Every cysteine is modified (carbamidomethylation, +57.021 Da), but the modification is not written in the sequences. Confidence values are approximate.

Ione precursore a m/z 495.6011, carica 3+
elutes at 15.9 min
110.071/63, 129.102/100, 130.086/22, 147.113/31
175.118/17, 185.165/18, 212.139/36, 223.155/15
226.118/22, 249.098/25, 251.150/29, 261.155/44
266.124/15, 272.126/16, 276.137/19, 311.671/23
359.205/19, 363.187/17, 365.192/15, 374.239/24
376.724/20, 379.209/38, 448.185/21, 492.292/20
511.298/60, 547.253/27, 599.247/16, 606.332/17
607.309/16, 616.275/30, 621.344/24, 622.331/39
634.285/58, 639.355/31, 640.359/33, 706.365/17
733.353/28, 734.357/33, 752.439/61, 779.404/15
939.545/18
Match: M[Oxidation]KGDVSVIQHLNK
Probability correct: 99%
PTMs: oxidation on M1
Theoretical neutral mass: 1483.7817 Da
Error: -0.2 ppm
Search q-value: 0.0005
Stretches of unproven order: M1-K2, G3-D4
Annotated peaks:
110.071/63 "imm H", 129.102/100 "y1-H2O", 130.086/22 "y1-NH3", 147.113/31 "y1"
175.118/17 "?", 185.165/18 "?", 212.139/36 "b2-CH4SO", 223.155/15 "internal HL-CO"
226.118/22 "?", 249.098/25 "?", 251.150/29 "internal HL", 261.155/44 "y2"
266.124/15 "internal QH", 272.126/16 "?", 276.137/19 "b2", 311.671/23 "y5-NH3++"
359.205/19 "?", 363.187/17 "?", 365.192/15 "internal HLN", 374.239/24 "y3"
376.724/20 "y6++", 379.209/38 "internal IQH", 448.185/21 "b4", 492.292/20 "internal IQHL"
511.298/60 "y4", 547.253/27 "b5", 599.247/16 "?", 606.332/17 "?"
607.309/16 "?", 616.275/30 "b6-H2O", 621.344/24 "?", 622.331/39 "y5-NH3"
634.285/58 "b6", 639.355/31 "y5", 640.359/33 "?", 706.365/17 "?"
733.353/28 "b7", 734.357/33 "?", 752.439/61 "y6", 779.404/15 "?"
939.545/18 "?"

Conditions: Proteins briefly run into SDS-PAGE, excised as a single band, trypsin-digested; peptides analysed by LC-MS/MS on an Orbitrap Astral. Experimental condition: material: biological traces on historical clothing; extract: SDS-PAGE single band, trypsin digest. Proteolytic enzyme: trypsin. Instrument: Orbitrap Astral.